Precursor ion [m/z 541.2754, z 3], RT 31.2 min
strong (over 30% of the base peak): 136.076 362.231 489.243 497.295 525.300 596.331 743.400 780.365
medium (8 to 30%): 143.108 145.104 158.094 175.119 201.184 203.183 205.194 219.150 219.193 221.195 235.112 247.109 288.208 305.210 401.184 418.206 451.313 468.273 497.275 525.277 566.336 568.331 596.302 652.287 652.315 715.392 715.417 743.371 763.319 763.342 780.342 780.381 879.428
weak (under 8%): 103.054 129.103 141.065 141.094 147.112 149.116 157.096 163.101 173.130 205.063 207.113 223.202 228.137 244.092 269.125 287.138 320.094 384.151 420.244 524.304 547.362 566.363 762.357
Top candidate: (itraq8)-GYAFVQYANER
Confidence: near certain, 99%
Formula: C67[13C]7H108N19[15N]O21
Calculated mass: 1620.8203 Da
Error: -9.8 ppm
Cleavages seen: 9 of 10
Observed mass: 1620.804 Da
Order taken from the database: N9-E10
Peak assignments: 136.076 imm. Y, 158.094 y1-NH3, 175.119 y1, 228.137 int VQ, 244.092 int NE, 287.138 y2-NH3, 305.210 whole tag, 362.231 b1, 401.184 y3-NH3, 418.206 y3, 489.243 y4, 497.295 a2, 525.300 b2, 568.331 a3, 596.331 b3, 652.315 y5, 743.400 b4, 762.357 y6-H2O, 763.342 y6-NH3, 780.365 y6, 879.428 y7

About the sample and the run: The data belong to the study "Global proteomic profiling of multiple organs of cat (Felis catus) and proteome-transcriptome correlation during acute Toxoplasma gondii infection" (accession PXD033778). The biological material was derived from Felis catus. Sample conditions: time: 7 days post-infection. The digesting enzyme was trypsin. Which instrument? TripleTOF 5600.